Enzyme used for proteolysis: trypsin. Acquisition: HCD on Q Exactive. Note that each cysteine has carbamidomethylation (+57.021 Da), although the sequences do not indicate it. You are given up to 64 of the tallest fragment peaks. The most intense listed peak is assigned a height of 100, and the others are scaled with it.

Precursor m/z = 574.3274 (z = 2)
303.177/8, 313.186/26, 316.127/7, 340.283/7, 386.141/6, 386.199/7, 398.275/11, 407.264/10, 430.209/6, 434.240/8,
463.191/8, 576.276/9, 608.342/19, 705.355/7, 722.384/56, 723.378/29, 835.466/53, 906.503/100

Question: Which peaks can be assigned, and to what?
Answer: 407.264 = y3 +FIK; 608.342 = y5 +SN; 722.384 = y6 +N; 835.466 = y7 +L; 906.503 = y8 +A; 313.186 = b4; 705.355 = y6-NH3; 723.378 = b8-H2O; 316.127 = int NSN; 463.191 = int NSNF

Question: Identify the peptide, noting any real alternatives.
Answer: AGIALNSNFIK
Estimated confidence: 99%
Could also be: -

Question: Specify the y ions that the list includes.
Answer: y3, y5, y6, y7 and y8.

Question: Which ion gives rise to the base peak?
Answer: m/z 906.503 represents y8, namely the last 8 residues (ALNSNFIK), charge 1+.